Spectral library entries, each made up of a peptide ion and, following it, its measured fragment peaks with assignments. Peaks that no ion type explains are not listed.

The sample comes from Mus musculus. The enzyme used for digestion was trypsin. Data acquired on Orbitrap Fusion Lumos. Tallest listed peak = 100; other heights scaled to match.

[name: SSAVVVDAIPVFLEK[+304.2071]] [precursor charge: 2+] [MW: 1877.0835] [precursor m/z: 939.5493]
120.080 : 43 <immonium F>; 157.060 : 10 <b2-H2O>; 228.097 : 20 <b3-H2O>; 246.108 : 15 <b3>; 258.144 : 7 <SAV internal>; 300.156 : 8 <DAI internal>; 305.214 : 56 <intact tag>; 317.181 : 13 <a4>;
327.166 : 10 <b4-H2O>; 345.176 : 28 <b4>; 357.212 : 10 <SAVV internal>; 385.206 : 8 <VVDA internal>; 399.223 : 9 <VDAI internal>; 444.243 : 12 <b5>; 451.319 : 100 <y1>; 562.351 : 47 <y2-H2O>;
580.362 : 17 <y2>; 693.445 : 12 <y3>; 840.512 : 19 <y4>; 1036.634 : 48 <y6>; 1185.656 : 8 <b12>
$$$$
How sure: 0.99

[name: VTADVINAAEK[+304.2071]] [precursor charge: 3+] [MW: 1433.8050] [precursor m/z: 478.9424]
115.086 : 3 <AA-CO internal>; 143.081 : 3 <AA internal>; 155.081 : 3 <TA-H2O internal>; 158.092 : 7 <NA-CO internal>; 173.092 : 11 <TA internal>; 173.128 : 16 <a2>; 183.113 : 8 <b2-H2O>; 185.165 : 5 <VI-CO internal>;
186.087 : 9 <NA internal>; 187.071 : 4 <AD internal>; 187.107 : 8 <DV-CO internal>; 201.087 : 4 <AE internal>; 201.123 : 15 <b2>; 213.160 : 5 <VI internal>; 215.102 : 6 <DV internal>; 226.163 : 6 <y1 2+>;
228.134 : 8 <IN internal>; 254.150 : 9 <b3-H2O>; 286.139 : 14 <ADV internal>; 288.119 : 34 <TAD internal>; 299.171 : 7 <INA internal>; 305.214 : 22 <intact tag>; 327.202 : 3 <VIN internal>; 359.192 : 14 <a4>;
369.177 : 10 <b4-H2O>; 387.187 : 49 <b4>; 451.320 : 100 <y1>; 458.260 : 13 <a5>; 468.245 : 14 <b5-H2O>; 486.255 : 27 <b5>; 562.351 : 30 <y2-H2O>; 580.362 : 74 <y2>;
581.329 : 4 <b6-H2O>; 599.339 : 8 <b6>; 651.399 : 30 <y3>; 713.382 : 5 <b7>; 722.436 : 7 <y4>; 784.419 : 4 <b8>; 836.478 : 5 <y5>
$$$$
How sure: 0.99